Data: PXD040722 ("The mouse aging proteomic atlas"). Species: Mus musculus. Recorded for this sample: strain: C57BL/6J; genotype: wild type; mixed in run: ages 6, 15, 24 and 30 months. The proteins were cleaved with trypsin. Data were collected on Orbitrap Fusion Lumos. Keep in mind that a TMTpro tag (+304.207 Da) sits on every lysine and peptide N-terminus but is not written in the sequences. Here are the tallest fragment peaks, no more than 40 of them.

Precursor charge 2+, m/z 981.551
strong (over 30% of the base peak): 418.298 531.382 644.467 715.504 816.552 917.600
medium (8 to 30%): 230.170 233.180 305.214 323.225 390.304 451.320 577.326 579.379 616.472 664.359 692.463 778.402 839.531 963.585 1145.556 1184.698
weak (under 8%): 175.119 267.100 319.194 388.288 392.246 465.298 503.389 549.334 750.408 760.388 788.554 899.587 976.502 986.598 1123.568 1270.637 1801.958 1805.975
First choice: SGQSNPTFFLQK
Confidence: secure, 99%
Other candidates: -
Elemental formula: C77[13C]14H142N18[15N]4O25
Theoretical neutral mass: 1961.0868 Da
Cleavages seen: 9 of 11
Order taken from the database: G2-Q3, P6-T7
Annotated peaks: 305.214 whole tag, 392.246 b1, 451.320 y1, 549.334 a3, 577.326 b3, 579.379 y2, 664.359 b4, 692.463 y3, 750.408 a5, 760.388 b5-H2O, 778.402 b5, 839.531 y4, 976.502 b7, 986.598 y5, 1123.568 b8, 1184.698 y7, 1270.637 b9